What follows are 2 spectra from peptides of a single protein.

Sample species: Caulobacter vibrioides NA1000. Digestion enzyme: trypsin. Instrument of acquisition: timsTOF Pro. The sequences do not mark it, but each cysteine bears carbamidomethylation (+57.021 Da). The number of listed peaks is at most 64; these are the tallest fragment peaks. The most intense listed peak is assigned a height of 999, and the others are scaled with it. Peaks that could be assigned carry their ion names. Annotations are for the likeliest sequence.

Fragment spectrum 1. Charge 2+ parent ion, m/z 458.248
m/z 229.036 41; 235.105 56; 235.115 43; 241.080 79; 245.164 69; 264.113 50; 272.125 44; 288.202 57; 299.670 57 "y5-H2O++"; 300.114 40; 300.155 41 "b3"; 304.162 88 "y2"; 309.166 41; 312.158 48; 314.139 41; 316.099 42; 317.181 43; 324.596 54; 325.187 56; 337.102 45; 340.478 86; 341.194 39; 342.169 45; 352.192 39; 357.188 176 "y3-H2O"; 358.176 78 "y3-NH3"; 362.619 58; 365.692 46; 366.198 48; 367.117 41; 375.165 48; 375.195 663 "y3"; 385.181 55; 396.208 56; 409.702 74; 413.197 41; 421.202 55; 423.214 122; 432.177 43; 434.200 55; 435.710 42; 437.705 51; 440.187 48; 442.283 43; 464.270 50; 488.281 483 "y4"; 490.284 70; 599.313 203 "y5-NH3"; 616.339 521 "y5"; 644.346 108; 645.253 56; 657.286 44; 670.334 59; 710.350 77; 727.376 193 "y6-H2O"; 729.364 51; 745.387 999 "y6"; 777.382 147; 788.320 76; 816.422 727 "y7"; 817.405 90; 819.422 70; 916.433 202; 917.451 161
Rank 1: VAEQLAER
Certainty: high
Close rivals: nothing close

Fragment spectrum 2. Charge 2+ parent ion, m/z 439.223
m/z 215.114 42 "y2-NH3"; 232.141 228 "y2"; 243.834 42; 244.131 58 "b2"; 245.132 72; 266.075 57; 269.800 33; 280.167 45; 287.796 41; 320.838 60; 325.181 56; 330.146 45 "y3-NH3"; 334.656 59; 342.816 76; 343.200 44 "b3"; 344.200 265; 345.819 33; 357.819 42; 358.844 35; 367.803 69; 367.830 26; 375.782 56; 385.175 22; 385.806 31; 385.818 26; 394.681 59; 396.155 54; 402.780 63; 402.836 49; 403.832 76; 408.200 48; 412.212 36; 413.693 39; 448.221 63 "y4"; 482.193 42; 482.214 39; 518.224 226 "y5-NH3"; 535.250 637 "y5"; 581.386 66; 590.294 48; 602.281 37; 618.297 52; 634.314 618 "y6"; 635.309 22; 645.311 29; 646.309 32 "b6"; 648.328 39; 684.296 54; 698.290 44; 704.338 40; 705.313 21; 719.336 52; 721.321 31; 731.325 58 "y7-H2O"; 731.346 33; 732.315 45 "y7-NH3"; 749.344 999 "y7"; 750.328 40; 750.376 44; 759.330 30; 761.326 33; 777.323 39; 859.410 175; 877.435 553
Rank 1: KDVSTDGR
Certainty: high
Close rivals: nothing close

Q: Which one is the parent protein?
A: Poly(A) polymerase/tRNA-nucleotidyltransferase (CCNA_00413, A0A0H3C6S6).

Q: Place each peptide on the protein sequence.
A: KDVSTDGR (100-107), VAEQLAER (279-286).

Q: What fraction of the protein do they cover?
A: Coverage by residue: 16 of 417 (4%).